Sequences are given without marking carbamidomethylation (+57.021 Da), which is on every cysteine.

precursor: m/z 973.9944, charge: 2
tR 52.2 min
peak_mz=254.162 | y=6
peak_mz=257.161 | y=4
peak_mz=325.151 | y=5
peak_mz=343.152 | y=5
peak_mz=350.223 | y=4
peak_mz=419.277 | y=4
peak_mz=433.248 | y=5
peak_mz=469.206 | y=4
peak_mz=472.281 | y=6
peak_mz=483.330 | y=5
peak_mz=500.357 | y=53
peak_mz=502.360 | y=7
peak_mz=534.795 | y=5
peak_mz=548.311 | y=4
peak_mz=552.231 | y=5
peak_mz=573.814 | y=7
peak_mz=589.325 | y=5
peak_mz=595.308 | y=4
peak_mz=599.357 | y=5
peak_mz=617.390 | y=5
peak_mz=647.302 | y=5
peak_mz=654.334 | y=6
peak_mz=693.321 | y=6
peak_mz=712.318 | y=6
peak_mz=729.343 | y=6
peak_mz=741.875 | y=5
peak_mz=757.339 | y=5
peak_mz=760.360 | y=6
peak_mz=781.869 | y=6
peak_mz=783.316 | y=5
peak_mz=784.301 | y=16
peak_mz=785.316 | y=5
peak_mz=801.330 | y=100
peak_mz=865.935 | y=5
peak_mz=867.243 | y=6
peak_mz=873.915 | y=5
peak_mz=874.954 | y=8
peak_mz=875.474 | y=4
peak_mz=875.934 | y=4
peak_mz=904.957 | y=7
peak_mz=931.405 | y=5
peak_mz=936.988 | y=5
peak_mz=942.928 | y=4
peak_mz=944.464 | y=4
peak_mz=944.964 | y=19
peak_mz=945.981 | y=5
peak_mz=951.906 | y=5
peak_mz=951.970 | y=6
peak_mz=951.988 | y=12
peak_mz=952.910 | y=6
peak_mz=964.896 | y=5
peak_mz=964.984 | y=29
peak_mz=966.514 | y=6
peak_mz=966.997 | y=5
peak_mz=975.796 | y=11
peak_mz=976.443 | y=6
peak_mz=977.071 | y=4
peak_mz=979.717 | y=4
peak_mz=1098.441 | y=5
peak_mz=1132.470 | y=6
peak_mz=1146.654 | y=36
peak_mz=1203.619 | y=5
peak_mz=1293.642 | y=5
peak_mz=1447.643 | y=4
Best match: RPASNCDPYAVTDIIVR
Confidence in the match: strong
Next best: nothing close
Modified residues: only the fixed ones
Elemental formula: C83H135N25O27S
Calculated monoisotopic mass: 1945.9680 Da
Backbone bonds with an ion: 3 of 16
Precursor neutral mass: 1945.974 Da
Order not shown by the fragments: R1-P2, A3-D7, P8-D13, I14-R17
Annotation: {"254.162": "b2", "257.161": "y2-NH3", "483.330": "y4-NH3", "500.357": "y4", "647.302": "PYAVTD internal", "783.316": "b7-H2O", "784.301": "b7-NH3", "801.330": "b7", "964.984": "p-H2O²⁺", "1146.654": "y10", "1447.643": "b13"}

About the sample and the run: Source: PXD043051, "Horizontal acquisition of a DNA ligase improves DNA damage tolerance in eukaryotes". Derived from Adineta vaga. The sample: material: whole animal soluble protein extract. Proteins were digested with trypsin. Tandem mass spectra were obtained on timsTOF Pro.